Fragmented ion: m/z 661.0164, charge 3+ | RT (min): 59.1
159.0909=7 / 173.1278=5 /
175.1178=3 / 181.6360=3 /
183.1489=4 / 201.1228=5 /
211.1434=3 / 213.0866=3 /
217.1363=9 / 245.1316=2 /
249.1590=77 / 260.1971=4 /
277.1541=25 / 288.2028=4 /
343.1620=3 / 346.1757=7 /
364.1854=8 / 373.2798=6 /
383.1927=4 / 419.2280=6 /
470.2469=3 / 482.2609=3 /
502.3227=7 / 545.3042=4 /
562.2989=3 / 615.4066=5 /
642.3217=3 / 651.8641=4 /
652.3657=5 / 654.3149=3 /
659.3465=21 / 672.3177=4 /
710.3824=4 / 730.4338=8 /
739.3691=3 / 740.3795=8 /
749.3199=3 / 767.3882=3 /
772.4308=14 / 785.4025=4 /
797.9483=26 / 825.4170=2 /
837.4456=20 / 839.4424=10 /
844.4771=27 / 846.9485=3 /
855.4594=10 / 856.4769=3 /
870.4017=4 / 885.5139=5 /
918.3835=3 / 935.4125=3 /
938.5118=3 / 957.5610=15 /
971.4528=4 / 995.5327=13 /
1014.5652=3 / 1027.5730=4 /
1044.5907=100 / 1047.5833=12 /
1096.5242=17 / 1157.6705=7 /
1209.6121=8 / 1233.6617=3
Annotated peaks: 175.1178 (y1 +R), 288.2028 (y2 +L), 545.3042 (y4 +QE), 659.3465 (y5 +N), 772.4308 (y6 +I), 885.5139 (y7 +I), 1014.5652 (y8 +E), 797.9483 (y13++), 855.4594 (y14++ +D), 739.3691 (b7), 1096.5242 (b10 +DLE), 1209.6121 (b11 +I), 642.3217 (y5-NH3), 846.9485 (y14-NH3++), 710.3824 (internal-PVRDLE)
Top hit: GDVDPVRDLEIINQELR
Conf.: 0.99
Close rivals: none
PTMs: none
Chemical formula: C84H141N25O30
Monoisotopic mass: 1980.0276 Da
Precursor mass error: -0.1 ppm
Matched intensity: 21%
Backbone bonds with an ion: 10 of 16
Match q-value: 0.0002
Protein's organism: Saccharomyces cerevisiae
Measured neutral mass: 1980.027 Da
Cleavage: one end was not made by the enzyme
Residues the ladder does not order: G1-V3, P5-R7, D8-L9, Q14-E15

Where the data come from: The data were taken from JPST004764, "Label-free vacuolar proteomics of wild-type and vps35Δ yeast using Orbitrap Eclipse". Sample species: Saccharomyces cerevisiae. Experimental condition: strain: BY4741; material: isolated vacuoles; genotype: vps35 deletion; time: stationary phase. enzyme=trypsin. Spectra from Orbitrap Eclipse, fragmentation method HCD.